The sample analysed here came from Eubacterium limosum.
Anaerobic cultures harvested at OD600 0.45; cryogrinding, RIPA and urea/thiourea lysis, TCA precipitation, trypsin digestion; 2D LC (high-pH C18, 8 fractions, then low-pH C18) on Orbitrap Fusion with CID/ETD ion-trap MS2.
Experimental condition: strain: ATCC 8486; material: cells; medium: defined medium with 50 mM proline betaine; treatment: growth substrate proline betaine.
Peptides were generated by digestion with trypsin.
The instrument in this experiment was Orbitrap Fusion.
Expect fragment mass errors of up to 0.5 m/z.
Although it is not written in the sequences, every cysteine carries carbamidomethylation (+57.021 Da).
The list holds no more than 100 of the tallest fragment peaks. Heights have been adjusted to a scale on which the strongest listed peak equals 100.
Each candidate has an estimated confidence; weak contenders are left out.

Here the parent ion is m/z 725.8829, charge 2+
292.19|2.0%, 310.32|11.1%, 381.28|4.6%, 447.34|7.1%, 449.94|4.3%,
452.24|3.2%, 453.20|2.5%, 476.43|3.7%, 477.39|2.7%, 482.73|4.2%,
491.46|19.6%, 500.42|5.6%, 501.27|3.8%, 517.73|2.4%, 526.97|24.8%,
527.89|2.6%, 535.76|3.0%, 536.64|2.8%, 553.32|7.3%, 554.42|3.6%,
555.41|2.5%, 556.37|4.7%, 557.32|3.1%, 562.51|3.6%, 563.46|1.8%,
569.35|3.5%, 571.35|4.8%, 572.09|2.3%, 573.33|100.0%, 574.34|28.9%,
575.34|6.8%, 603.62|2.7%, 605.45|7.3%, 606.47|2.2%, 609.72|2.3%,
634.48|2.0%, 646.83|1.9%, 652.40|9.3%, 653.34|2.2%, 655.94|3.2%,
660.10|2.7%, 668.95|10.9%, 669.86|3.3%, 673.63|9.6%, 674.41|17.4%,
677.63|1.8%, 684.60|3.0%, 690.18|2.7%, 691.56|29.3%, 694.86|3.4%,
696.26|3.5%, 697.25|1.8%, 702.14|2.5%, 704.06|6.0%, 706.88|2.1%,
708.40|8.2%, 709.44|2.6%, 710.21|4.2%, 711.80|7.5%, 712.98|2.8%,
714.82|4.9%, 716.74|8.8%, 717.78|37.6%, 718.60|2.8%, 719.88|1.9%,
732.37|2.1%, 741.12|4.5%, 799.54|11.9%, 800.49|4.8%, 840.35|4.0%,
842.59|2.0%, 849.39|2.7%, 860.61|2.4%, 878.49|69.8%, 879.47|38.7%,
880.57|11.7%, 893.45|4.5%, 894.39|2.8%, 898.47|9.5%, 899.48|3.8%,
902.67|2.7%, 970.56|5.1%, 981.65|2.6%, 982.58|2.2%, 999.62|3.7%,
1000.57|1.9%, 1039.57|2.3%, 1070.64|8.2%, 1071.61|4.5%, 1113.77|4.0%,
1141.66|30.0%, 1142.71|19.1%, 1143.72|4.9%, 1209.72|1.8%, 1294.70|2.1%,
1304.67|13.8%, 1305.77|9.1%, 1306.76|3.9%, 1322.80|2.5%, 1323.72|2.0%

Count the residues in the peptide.
13 residues in total.

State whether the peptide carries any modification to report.
No, none.

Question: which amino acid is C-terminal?
Lysine (K)

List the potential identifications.
RLTSDPEVTAAYK (0.99)

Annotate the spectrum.
292.19,y2-H2O
310.32,y2
381.28,y3
452.24,y4
491.46,b9-H2O++
526.97,b10-H2O++
553.32,y5
554.42,y5 isotope
556.37,b5-NH3
573.33,b5
574.34,b5 isotope
652.40,y6
716.74,prec-H2O++
717.78,prec-NH3++
799.54,b7
800.49,b7 isotope
878.49,y8
879.47,y8 isotope
898.47,b8
899.48,b8 isotope
999.62,b9
1000.57,b9 isotope
1070.64,b10
1071.61,b10 isotope
1141.66,b11
1142.71,b11 isotope
1294.70,y12
1304.67,b12
1305.77,b12 isotope

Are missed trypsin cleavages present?
Missed cleavage count: 1; located after R1.

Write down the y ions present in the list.
y2, y3, y4, y5, y6, y8 and y12.